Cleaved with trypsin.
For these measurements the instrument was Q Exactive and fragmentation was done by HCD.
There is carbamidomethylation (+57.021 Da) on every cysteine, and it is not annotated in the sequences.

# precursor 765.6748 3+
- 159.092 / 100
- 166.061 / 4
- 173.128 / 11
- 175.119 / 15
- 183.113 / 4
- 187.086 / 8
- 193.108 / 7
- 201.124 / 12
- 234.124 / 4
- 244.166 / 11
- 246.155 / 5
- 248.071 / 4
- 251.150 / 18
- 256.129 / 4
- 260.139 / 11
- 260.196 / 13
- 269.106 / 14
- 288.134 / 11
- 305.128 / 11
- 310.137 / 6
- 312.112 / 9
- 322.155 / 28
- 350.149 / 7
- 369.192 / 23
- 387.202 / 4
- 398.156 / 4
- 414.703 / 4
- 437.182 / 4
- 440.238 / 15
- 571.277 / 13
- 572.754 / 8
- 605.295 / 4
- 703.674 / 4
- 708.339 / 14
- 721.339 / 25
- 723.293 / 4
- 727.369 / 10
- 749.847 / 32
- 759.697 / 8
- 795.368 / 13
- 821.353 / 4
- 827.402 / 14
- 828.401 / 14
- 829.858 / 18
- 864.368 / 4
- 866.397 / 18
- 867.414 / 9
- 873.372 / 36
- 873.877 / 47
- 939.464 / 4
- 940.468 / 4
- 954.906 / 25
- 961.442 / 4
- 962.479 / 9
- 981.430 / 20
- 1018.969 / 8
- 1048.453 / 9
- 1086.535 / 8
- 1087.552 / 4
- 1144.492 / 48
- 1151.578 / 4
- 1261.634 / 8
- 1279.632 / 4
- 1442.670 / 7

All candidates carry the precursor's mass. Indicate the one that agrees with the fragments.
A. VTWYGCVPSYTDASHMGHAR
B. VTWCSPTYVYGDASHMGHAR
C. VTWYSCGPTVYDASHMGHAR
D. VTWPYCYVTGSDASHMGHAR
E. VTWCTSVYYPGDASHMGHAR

The answer is C, VTWYSCGPTVYDASHMGHAR. Compare the matched b and y ions: 12 for A, 11 for B, 17 for C, 11 for D and 11 for E.

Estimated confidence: 99%
What each peak is:
  175.12 y1 +R
  246.16 y2 +A
  440.24 y4 +GH
  571.28 y5 +M
  708.34 y6 +H
  795.37 y7 +S
  866.40 y8 +A
  981.43 y9 +D
  1144.49 y10 +Y
  572.75 y10^2
  721.34 y13^2 +PTV
  749.85 y14^2 +G
  829.86 y15^2 +C
  873.37 y16^2 +S
  954.91 y17^2 +Y
  201.12 b2 +VT
  387.20 b3 +W
  821.35 y15-NH3^2
  864.37 y16-H2O^2
  183.11 b2-H2O
  369.19 b3-H2O
  173.13 a2
  248.07 int. SC
  256.13 int. GPT
  260.14 int. TW-CO
  269.11 int. HM
  288.13 int. TW
  322.16 int. WY-CO
  350.15 int. WY
  437.18 int. WYS
  159.09 Imm-W
  873.88 y16^2 iso1